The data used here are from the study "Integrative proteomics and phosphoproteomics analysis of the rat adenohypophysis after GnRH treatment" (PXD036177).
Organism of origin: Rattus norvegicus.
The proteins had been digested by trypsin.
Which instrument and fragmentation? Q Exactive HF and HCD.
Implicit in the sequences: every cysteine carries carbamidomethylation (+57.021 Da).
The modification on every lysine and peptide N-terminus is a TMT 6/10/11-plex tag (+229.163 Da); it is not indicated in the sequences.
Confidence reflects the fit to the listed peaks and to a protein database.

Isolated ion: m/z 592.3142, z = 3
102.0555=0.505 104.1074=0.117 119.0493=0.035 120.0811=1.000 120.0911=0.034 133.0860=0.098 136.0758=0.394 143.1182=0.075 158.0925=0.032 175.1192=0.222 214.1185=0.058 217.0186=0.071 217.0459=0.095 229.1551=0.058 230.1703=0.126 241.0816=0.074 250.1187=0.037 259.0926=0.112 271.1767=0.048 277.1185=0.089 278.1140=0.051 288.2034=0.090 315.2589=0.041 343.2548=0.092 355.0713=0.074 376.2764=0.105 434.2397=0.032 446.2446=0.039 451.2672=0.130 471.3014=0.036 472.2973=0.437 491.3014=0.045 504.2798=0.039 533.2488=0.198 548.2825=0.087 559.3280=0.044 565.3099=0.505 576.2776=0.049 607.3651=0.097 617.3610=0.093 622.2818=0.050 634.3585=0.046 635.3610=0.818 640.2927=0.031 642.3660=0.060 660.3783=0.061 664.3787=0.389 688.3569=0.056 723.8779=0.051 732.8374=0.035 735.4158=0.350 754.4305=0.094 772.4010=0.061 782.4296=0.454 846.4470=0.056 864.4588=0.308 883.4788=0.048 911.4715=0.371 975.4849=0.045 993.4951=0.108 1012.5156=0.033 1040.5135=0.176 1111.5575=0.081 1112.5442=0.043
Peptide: IEYFEEAVNYLR (0.99)
Mass error: +3.8 ppm; Matched intensity: 81%; Bonds covered: 11 of 11
Annotation: y1 = 175.1192, y2 = 288.2034, y3 = 451.2672, y4 = 565.3099, y5 = 664.3787, y6 = 735.4158, y7 = 864.4588, y8 = 993.4951, b1 = 343.2548, b2 = 472.2973, b3 = 635.3610, b4 = 782.4296, b5 = 911.4715, b6 = 1040.5135, b7 = 1111.5575, y1-NH3 = 158.0925, y2-NH3 = 271.1767, y3-NH3 = 434.2397, y4-NH3 = 548.2825, y7-H2O = 846.4470, y8-H2O = 975.4849, a1 = 315.2589, a3 = 607.3651, a4 = 754.4305, a5 = 883.4788, a6 = 1012.5156, int VN = 214.1185, int EE-H2O = 241.0816, int NY-CO = 250.1187, int EE = 259.0926, int FE = 277.1185, int NY = 278.1140, immonium E = 102.0555, immonium F = 120.0811, immonium Y = 136.0758, whole tag = 230.1703